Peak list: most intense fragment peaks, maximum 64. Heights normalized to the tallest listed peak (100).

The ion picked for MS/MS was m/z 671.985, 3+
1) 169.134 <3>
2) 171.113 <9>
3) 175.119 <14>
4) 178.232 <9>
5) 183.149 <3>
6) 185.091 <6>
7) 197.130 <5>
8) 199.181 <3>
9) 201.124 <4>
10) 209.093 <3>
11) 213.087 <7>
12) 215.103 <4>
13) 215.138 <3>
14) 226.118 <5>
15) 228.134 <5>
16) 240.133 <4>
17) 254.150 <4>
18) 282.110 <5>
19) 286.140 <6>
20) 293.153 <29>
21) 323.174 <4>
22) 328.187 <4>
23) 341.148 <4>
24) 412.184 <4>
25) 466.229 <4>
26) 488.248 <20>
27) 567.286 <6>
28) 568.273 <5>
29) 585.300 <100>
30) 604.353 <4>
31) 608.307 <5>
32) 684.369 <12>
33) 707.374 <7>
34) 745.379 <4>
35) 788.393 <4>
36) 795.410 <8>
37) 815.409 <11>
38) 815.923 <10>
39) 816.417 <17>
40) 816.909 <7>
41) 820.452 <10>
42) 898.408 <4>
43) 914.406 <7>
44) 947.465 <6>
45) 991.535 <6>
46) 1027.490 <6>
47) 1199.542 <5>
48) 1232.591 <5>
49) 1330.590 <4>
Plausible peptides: {"GIDPPQVLS[Phospho]PDMVPPSER": 0.99}
Mods: phosphorylation on S9
Theoretical neutral mass: 2012.9278 Da
Matched intensity: 74%
Cleavages seen: 11 of 17
Order not shown by the fragments: G1-I2, P4-Q6, P10-D11, P15-E17
Explained peaks:
1) 169.134 <3> <internal VP-CO>
2) 171.113 <9> <b2>
3) 175.119 <14> <y1>
4) 178.232 <9> <?>
5) 183.149 <3> <?>
6) 185.091 <6> <internal PS>
7) 197.130 <5> <internal VP>
8) 199.181 <3> <?>
9) 201.124 <4> <?>
10) 209.093 <3> <?>
11) 213.087 <7> <internal DP>
12) 215.103 <4> <?>
13) 215.138 <3> <?>
14) 226.118 <5> <internal PQ>
15) 228.134 <5> <internal QV>
16) 240.133 <4> <?>
17) 254.150 <4> <?>
18) 282.110 <5> <?>
19) 286.140 <6> <b3>
20) 293.153 <29> <y5²⁺>
21) 323.174 <4> <internal PPQ>
22) 328.187 <4> <?>
23) 341.148 <4> <?>
24) 412.184 <4> <?>
25) 466.229 <4> <?>
26) 488.248 <20> <y4>
27) 567.286 <6> <y5-H2O>
28) 568.273 <5> <y5-NH3>
29) 585.300 <100> <y5>
30) 604.353 <4> <?>
31) 608.307 <5> <b6>
32) 684.369 <12> <y6>
33) 707.374 <7> <b7>
34) 745.379 <4> <?>
35) 788.393 <4> <?>
36) 795.410 <8> <?>
37) 815.409 <11> <y7>
38) 815.923 <10> <y15-H3PO4²⁺>
39) 816.417 <17> <y15-H3PO4²⁺+i>
40) 816.909 <7> <?>
41) 820.452 <10> <b8>
42) 898.408 <4> <?>
43) 914.406 <7> <?>
44) 947.465 <6> <?>
45) 991.535 <6> <?>
46) 1027.490 <6> <y9>
47) 1199.542 <5> <b11>
48) 1232.591 <5> <b12-H3PO4>
49) 1330.590 <4> <b12>

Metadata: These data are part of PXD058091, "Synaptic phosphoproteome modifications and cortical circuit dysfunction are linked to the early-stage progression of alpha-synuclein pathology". Sample source (organism): Mus musculus. Sample details: strain: C57; material: sensorimotor cortex homogenate; treatment: monomeric alpha-synuclein (control); time: 3 months post-injection; extract: phosphopeptide enrichment (PolyMAC). Enzymatic digestion was performed using trypsin. Data were collected with HCD fragmentation on Orbitrap Fusion Lumos.